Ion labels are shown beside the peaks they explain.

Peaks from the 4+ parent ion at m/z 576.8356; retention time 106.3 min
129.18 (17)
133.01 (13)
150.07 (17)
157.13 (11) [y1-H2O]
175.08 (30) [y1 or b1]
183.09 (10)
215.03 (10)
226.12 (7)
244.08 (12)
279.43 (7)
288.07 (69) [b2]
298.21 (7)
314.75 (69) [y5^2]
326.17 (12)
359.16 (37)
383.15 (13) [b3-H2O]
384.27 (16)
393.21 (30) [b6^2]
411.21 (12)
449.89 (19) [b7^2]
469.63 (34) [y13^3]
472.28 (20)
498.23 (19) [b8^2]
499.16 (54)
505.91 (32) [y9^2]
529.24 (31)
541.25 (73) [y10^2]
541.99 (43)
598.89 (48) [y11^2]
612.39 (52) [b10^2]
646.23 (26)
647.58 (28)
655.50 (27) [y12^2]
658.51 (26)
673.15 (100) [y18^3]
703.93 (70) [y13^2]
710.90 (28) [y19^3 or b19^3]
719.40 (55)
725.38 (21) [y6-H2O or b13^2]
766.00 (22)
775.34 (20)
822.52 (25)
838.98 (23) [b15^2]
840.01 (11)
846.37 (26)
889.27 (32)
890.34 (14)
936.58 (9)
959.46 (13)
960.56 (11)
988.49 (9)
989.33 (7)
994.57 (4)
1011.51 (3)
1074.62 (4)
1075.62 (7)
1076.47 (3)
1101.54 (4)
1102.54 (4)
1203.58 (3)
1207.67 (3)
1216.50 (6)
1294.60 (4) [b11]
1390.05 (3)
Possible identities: {"[Carbamyl]-MLIRVEIPIDAPGIDALLRR": "45%", "something else": "55%"}
Neutral mass: 2303.313 Da

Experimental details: Digestion was done with trypsin. The measurements used Orbitrap Fusion as the mass spectrometer and HCD for fragmentation. Fragment m/z values are accurate only to about 0.5.